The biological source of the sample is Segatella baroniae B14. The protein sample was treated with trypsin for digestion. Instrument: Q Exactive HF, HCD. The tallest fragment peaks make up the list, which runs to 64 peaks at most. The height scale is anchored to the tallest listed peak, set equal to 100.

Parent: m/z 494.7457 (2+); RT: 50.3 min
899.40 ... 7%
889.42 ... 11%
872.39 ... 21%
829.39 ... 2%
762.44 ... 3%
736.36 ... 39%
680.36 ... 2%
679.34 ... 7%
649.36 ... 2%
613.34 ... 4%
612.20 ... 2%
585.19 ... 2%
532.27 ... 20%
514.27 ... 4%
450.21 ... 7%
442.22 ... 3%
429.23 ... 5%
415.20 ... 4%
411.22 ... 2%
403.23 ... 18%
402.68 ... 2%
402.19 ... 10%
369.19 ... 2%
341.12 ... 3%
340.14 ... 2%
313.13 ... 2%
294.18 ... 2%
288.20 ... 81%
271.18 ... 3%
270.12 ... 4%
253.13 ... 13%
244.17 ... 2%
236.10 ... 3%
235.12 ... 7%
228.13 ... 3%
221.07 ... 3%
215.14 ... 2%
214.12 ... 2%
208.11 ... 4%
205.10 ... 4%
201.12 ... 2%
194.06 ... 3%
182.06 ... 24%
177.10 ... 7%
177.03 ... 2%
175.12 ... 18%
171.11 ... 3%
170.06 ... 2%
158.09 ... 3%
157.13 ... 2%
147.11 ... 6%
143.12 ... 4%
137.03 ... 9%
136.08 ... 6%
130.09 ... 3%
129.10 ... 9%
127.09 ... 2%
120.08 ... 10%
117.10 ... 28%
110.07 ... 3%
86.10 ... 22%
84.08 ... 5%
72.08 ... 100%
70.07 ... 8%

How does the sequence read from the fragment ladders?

Precursor record: m/z 494.7457 | charge 2+ | neutral mass 987.477 Da.

Reading the y ions from the C-terminus, with water plus a proton (19.018) as the start:
y1 175.12: +156.10 = R
y2 288.20: +113.08 = L/I
y3 403.23: +115.03 = D
y4 532.27: +129.04 = E
y5 679.34: +147.07 = F
y6 736.36: +57.02 = G
y7 889.42: +153.06 = H(+15.99)
Subtracting the last y ion from MH+: 99.06 = V

Matched peptide: VH(+15.99)GFEDLR. Calculated mass: 987.477 Da. These steps cannot tell L from I.

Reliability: strong
Marked peaks: y_1 (175.12); y_2 (288.20); y_3 (403.23); y_4 (532.27); y_5 (679.34); y_6 (736.36); y_7 (889.42); b_2 (253.13); y_1-NH3 (158.09); y_2-NH3 (271.18); y_4-H2O (514.27); y_7-NH3 (872.39); b_2-H2O (235.12); int. GF-CO (177.10); int. GF (205.10); immonium V (72.08); immonium L/I (86.10); immonium H (110.07); immonium F (120.08)